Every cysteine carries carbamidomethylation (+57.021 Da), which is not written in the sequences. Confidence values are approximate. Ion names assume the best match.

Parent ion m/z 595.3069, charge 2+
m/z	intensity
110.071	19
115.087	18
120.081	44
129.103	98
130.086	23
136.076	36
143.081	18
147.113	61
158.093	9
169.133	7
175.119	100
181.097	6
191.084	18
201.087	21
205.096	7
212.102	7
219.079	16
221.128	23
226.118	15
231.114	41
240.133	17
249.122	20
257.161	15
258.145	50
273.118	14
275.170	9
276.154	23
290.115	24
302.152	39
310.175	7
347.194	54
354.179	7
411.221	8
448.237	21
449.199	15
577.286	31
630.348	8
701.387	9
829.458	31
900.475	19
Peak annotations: 115.087 (a2); 129.103 (y1-H2O); 130.086 (y1-NH3); 143.081 (b2); 147.113 (y1); 226.118 (b3-CH4SO); 257.161 (y2-H2O); 258.145 (y2-NH3); 275.170 (y2); 290.115 (b3); 630.348 (y5); 701.387 (y6); 829.458 (y8); 900.475 (y9)
Call: AAM(+15.99)AGAANQIQK [secure]
Modifications: oxidation on M3
Elemental formula: C48H84N16O17S
Intensity explained: 39%
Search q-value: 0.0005
Source protein: 1-acyl-sn-glycerol-3-phosphate acyltransferase (NCU00168, Q7RXP0)

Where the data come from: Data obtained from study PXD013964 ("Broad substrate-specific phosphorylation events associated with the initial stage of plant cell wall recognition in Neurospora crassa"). This sample is of Neurospora crassa origin. Recorded for this sample: strain: FGSC 2489; genotype: wild type; medium: Vogel's salts, pre-grown on 2% sucrose; treatment: D-xylose; dose: 2 mM; time: 2 minute. The digest was prepared with trypsin. Instrument for these spectra: Q Exactive.